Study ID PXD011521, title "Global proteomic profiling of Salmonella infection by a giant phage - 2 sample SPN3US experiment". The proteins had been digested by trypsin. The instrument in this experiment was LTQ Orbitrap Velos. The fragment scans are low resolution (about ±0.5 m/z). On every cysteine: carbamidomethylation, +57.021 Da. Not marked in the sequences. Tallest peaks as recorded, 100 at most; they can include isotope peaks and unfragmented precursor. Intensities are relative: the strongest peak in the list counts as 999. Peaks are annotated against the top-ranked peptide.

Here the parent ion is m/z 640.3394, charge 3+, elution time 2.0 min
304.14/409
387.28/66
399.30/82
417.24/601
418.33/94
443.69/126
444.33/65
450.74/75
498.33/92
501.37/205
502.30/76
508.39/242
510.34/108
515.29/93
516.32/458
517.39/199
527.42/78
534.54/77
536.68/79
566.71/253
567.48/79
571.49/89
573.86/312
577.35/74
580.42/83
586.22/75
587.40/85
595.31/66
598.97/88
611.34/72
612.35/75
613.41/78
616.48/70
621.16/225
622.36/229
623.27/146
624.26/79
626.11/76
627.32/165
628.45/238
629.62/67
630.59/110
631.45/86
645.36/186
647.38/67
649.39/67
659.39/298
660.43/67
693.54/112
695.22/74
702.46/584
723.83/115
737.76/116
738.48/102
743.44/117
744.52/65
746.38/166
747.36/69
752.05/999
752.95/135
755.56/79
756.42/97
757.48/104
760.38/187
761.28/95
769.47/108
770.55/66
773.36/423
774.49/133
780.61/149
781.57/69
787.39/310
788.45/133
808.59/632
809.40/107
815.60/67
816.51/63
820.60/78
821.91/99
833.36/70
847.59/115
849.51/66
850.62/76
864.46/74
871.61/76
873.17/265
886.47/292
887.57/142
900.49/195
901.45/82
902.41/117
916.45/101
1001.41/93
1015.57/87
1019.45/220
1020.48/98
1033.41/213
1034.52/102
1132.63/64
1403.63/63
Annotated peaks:
304.14 y2+
417.24 y3+
516.32 y4+
645.36 y5+
773.36 y6+
387.28 y6++
886.47 y7+
580.42 y10++
821.91 y14++
647.38 b5+
760.38 b6+
1033.41 b9+
573.86 b10++
1403.63 b12+
702.46 b12++
752.05 b13++
808.59 b14++
873.17 b15++
498.33 y4-H2O+
627.32 y5-H2O+
571.49 y10-H2O++
916.45 b8-H2O+
508.39 b9-H2O++
693.54 b12-H2O++
756.42 y13-H2O++ or y6-NH3+
418.33 y3+ 13C
761.28 b6+ 13C
774.49 y6+ 13C
887.57 y7+ 13C
1034.52 b9+ 13C
Match: FEINE(+14.02)LSSVIQEVLER
Posterior probability: 0.50
Next best: FE(+14.02)INELSSVIQEVLER - 0.30